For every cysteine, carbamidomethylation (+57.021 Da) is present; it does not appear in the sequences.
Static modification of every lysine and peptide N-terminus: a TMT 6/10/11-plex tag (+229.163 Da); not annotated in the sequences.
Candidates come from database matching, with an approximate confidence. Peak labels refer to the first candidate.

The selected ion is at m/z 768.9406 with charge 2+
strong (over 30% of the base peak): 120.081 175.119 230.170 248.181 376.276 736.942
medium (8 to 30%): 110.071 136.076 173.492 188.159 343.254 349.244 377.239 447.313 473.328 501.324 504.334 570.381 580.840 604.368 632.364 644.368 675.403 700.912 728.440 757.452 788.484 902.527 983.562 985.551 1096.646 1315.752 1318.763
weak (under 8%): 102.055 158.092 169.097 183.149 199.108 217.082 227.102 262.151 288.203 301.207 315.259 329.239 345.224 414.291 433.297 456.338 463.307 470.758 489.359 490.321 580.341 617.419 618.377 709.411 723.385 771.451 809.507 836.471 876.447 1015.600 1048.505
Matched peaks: 175.119 [y1]; 288.203 [y2]; 377.239 [b1]; 490.321 [b2]; 604.368 [b3]; 675.403 [b4]; 788.484 [b5]; 902.527 [b6]; 158.092 [y1-17]; 983.562 [y9-64]; 1096.646 [y10-64]; 771.451 [b5-17]; 349.244 [a1]; 736.942 [prec-64(2+)]; 120.081 [immonium F]; 230.170 [intact tag]
Shortlist:
#1 FLNALNLSM[+15.9949]IR | 99%
Calculated monoisotopic mass: 1535.8697 Da
Mass error: -2.0 ppm
Bond coverage: 8 of 10
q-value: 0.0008
Source protein: 3-hydroxyisobutyryl-CoA hydrolase (HIBCH, A0A4X1TIY1)
Order not shown by the fragments: L7-M9

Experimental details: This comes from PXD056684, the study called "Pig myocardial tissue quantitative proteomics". Source species: Sus scrofa domesticus. Sample details: strain: Large White; material: myocardial tissue. Proteins were cut into peptides with trypsin. Instrument and fragmentation method: Orbitrap Fusion, HCD.